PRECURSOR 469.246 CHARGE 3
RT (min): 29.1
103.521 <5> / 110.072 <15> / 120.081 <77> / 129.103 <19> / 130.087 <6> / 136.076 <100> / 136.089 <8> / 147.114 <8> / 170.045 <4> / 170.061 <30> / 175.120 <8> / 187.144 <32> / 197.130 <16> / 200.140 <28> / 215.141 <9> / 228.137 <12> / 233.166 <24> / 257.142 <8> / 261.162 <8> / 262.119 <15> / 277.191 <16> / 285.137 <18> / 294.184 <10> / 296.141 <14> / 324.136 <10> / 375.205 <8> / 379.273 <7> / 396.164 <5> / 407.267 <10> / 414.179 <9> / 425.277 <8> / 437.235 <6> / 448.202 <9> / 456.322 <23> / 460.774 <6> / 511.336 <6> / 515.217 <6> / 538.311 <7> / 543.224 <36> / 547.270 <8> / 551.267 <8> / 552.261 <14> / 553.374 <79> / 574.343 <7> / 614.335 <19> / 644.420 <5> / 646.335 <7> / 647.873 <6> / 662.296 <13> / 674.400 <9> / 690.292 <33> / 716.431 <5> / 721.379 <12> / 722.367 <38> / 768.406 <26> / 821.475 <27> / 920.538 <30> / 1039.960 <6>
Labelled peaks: 147.114 y1; 456.322 y4; 553.374 y5; 277.191 y5++; 716.431 y6; 285.137 b2; 414.179 b3; 543.224 b4; 690.292 b5; 129.103 y1-H2O; 130.087 y1-NH3; 257.142 a2; 662.296 a5; 197.130 internal-PV; 294.184 internal-PPV; 407.267 internal-PPVI; 110.072 immonium H; 120.081 immonium F; 136.076 immonium Y
Sequence: HFEEFYPPVIK (confidence 99%)
Formula: C70H96N14O17
Calculated monoisotopic mass: 1404.7078 Da
Share of listed intensity explained: 50%
Cleavages seen: 7 of 10
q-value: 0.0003
Source protein: Dissimilatory-type sulfite reductase subunit beta (dsrB, A0A4P6HUH6)
Residues: 25-35
Measured neutral mass: 1404.716 Da
Probably co-isolated: LFNIVFYHVKK (3+, m/z 469.95): 261.162 b2; 375.205 b3; 511.336 y4; 674.400 y5; 821.475 y6; 920.538 y7

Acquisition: Experimental condition: material: cells; genotype: wild type; treatment: electron donor: methanol; dose: 20 mM; medium: sulfate basal medium with cobalt and vitamin B12; time: mid-exponential phase. Digest: trypsin. Precursors were fragmented using HCD; instrument: Orbitrap Exploris 480.